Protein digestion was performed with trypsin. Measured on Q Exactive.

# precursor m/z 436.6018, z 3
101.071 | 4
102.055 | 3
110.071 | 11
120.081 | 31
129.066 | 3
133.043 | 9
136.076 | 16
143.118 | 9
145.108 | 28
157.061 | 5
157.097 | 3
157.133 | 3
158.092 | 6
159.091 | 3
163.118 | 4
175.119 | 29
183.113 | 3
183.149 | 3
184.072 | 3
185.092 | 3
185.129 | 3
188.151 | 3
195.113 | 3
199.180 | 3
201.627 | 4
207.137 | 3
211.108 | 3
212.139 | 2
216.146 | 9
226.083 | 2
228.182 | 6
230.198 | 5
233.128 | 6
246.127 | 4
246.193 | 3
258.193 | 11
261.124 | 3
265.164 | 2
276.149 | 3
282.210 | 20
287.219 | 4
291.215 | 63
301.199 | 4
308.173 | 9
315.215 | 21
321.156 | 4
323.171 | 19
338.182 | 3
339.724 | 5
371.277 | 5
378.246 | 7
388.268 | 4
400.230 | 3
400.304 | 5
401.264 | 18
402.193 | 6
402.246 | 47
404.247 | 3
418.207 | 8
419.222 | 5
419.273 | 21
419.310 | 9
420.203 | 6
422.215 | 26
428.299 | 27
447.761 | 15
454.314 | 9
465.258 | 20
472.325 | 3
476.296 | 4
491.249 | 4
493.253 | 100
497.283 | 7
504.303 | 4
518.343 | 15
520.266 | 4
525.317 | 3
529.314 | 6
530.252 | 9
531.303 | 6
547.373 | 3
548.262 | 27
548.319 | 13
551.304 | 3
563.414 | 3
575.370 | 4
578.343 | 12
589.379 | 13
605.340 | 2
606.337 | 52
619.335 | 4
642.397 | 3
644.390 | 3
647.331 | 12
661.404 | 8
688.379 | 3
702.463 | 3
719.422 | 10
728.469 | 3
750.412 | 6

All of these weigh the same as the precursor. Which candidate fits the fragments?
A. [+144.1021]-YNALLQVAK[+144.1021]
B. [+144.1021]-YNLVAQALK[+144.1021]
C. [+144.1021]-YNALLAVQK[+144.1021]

C = [+144.1021]-YNALLAVQK[+144.1021].

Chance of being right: 99%
Assignments: 101.071: imm(Q), 136.076: imm(Y), 145.108: tag ion, 201.627: y2-NH3^2, 291.215: y1, 308.173: b1, 401.264: y2-H2O, 402.246: y2-NH3, 419.273: y2, 422.215: b2, 465.258: a3, 493.253: b3, 518.343: y3, 578.343: a4, 589.379: y4, 606.337: b4, 702.463: y5, 719.422: b5